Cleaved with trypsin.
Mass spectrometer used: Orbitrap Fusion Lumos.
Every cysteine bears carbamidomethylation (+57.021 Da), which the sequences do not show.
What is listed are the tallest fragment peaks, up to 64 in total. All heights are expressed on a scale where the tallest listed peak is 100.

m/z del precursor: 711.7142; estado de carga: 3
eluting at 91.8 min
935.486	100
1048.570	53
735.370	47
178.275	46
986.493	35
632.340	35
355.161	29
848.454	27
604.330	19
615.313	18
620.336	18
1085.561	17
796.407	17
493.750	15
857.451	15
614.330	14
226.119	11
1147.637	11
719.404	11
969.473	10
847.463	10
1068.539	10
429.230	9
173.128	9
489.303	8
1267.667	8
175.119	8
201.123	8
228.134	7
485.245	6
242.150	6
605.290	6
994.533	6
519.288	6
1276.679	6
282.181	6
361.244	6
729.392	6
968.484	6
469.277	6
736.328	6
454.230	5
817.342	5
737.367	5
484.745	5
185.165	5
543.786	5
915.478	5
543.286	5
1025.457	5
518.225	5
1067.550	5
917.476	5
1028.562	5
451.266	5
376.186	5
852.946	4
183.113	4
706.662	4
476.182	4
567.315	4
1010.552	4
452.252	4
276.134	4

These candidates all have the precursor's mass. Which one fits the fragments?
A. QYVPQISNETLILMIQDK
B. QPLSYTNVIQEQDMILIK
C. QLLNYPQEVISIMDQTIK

The answer is QLLNYPQEVISIMDQTIK, option C. Per candidate, the matched b and y ions number 1 for A, 1 for B and 16 for C.

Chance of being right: 0.99
Peak assignments: 361.24 y3, 489.30 y4, 604.33 y5, 735.37 y6, 848.45 y7, 935.49 y8, 1048.57 y9, 1147.64 y10, 1276.68 y11, 242.15 b2, 469.28 b4, 632.34 b5, 729.39 b6, 857.45 b7, 986.49 b8, 1085.56 b9, 917.48 y8-H2O, 451.27 b4-H2O, 452.25 b4-NH3, 614.33 b5-H2O, 615.31 b5-NH3, 968.48 b8-H2O, 969.47 b8-NH3, 1067.55 b9-H2O, 1068.54 b9-NH3, 1267.67 b11-H2O, 173.13 int. IS-CO, 183.11 int. IS-H2O, 201.12 int. IS, 226.12 int. PQ, 228.13 int. LN, 355.16 int. PQE, 454.23 int. PQEV, 476.18 int. MDQT, 518.23 int. YPQE, 567.32 int. PQEVI